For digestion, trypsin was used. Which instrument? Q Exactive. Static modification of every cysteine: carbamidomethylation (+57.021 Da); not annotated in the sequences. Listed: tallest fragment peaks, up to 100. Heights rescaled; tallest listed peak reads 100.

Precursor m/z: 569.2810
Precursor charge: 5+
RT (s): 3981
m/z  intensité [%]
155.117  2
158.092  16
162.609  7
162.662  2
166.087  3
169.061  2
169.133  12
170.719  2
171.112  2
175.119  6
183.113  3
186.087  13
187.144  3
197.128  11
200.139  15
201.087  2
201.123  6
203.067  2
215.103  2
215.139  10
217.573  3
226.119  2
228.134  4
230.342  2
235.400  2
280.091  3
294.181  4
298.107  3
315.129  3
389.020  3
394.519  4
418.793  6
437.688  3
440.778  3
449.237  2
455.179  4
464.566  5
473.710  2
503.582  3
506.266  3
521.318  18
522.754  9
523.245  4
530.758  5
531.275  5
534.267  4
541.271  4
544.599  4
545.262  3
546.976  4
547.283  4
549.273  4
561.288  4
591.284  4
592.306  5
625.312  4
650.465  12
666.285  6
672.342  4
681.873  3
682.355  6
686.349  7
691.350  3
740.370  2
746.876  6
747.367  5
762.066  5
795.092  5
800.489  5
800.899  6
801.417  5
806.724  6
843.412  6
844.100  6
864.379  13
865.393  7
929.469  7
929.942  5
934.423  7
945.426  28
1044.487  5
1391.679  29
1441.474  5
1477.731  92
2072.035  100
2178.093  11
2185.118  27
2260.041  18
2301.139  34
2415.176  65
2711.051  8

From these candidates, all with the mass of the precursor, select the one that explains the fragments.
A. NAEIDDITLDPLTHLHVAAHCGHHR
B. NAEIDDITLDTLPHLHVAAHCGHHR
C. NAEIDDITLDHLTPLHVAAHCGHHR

It's C: NAEIDDITLDHLTPLHVAAHCGHHR. Compare the matched b and y ions: 19 for A, 18 for B and 21 for C.

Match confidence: 99%
Fragment annotation:
ion	m/z
y18	2072.035
y21	2415.176
y12	1391.679
y8	945.426
y19	2185.118
a2	158.092
b2	186.087
IT-H2O internal	197.128
IT internal	215.139
y9^2	522.754
y16^2	929.469
y1	175.119
y22^3	843.412
y5	666.285
y13^2	746.876
y12^3	464.566
y9	1044.487
y10^2	591.284
y10^3	394.519
y18^3	691.350
y7^2	437.688
b3	315.129
y4	506.266
IT-CO internal	187.144
b3-NH3	298.107
y3	449.237
VA internal	171.112
AE internal	201.087
b2-NH3	169.061